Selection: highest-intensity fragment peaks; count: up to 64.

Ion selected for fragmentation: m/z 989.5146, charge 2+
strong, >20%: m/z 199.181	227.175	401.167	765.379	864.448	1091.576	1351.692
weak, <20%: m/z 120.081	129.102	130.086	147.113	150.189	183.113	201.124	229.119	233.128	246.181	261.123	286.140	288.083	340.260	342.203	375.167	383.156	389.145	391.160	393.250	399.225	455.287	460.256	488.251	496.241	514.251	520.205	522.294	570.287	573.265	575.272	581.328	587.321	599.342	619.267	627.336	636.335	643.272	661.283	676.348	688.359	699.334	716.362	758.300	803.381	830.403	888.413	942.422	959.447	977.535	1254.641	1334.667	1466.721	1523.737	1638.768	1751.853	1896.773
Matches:
#1 IILDGDPYNIVENEFVK, probability 99%
PTMs: none
Molecular formula: C91H140N20O29
Share of listed intensity explained: 90%
Cleavages seen: 15 of 16
Organism: Candidatus Thiodictyon
Ion assignments: 120.081 (imm. F), 129.102 (y1-H2O), 130.086 (y1-NH3), 147.113 (y1), 199.181 (a2), 201.124 (internal LD-CO), 227.175 (b2), 229.119 (internal LD), 233.128 (internal PY-CO), 246.181 (y2), 261.123 (internal PY), 286.140 (internal LDG), 288.083 (internal DGD), 340.260 (b3), 342.203 (internal ILD), 375.167 (internal PYN), 391.160 (internal NEF), 393.250 (y3), 399.225 (internal ILDG), 401.167 (internal LDGD), 455.287 (b4), 488.251 (internal PYNI), 520.205 (internal ENEF), 522.294 (y4), 587.321 (internal PYNIV), 599.342 (a6), 627.336 (b6), 636.335 (y5), 676.348 (y11++), 716.362 (internal PYNIVE), 765.379 (y6), 864.448 (y7), 977.535 (y8), 1091.576 (y9), 1254.641 (y10), 1334.667 (y11-NH3), 1351.692 (y11), 1466.721 (y12), 1523.737 (y13), 1638.768 (y14), 1751.853 (y15)

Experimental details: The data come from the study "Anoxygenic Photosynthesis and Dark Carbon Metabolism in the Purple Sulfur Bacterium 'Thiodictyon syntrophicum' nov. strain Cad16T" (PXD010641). The sample was sourced from Candidatus Thiodictyon syntrophicum str. Cad16. Protein cleavage by trypsin. Tandem mass spectra were obtained on Q Exactive by means of HCD fragmentation.